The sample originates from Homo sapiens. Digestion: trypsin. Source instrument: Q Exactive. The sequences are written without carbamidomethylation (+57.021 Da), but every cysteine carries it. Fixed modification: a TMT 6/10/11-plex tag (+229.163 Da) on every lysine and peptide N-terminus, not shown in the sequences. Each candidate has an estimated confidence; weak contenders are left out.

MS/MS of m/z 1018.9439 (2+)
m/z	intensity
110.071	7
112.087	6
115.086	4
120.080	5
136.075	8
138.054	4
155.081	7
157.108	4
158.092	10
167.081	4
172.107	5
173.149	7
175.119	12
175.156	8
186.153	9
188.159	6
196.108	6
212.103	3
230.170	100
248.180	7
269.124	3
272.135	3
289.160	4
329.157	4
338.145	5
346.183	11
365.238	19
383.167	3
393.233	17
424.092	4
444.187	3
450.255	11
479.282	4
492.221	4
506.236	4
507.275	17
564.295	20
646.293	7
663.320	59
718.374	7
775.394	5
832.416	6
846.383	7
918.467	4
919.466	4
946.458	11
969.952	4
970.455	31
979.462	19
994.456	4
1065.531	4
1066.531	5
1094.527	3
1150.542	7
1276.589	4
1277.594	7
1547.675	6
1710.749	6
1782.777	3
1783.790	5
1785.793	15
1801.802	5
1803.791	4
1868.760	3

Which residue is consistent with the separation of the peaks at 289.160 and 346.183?
They sit 57.023 apart, and that matches glycine (G) (residue mass 57.021).

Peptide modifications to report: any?
Yes, it bears phosphorylation on S13.

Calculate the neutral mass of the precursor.
Taking the proton mass 1.00728 off the m/z and then multiplying by 2 gives 2035.873 Da.

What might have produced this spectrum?
YGGGPGGGNFGGS[Phospho]PGYGGGR (confidence 0.99)

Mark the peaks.
175.119 is y1 +R; 289.160 is y3 +GG; 346.183 is y4 +G; 663.320 is y7 +PGY; 393.233 is b1 +Y; 450.255 is b2 +G; 507.275 is b3 +G; 564.295 is b4 +G; 718.374 is b6 +PG; 775.394 is b7 +G; 832.416 is b8 +G; 946.458 is b9 +N; 1150.542 is b11 +FG; 157.108 is y1-H2O; 158.092 is y1-NH3; 272.135 is y3-NH3; 329.157 is y4-NH3; 492.221 is y5-NH3; 646.293 is y7-NH3; 846.383 is y10-H3PO4; 1276.589 is b13-H3PO4; 365.238 is a1; 479.282 is a3; 918.467 is a9; 969.952 is prec-H3PO4(2+); 155.081 is int. GP; 212.103 is int. GGP; 269.124 is int. GGGP; 383.167 is int. PGGGN; 112.087 is immonium R-NH3; 120.080 is immonium F; 136.075 is immonium Y; 230.170 is tag ion; 919.466 is a9 isotope

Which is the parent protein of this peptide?
Heterogeneous nuclear ribonucleoproteins A2/B1 (HNRNPA2B1, P22626), residues 247 to 266.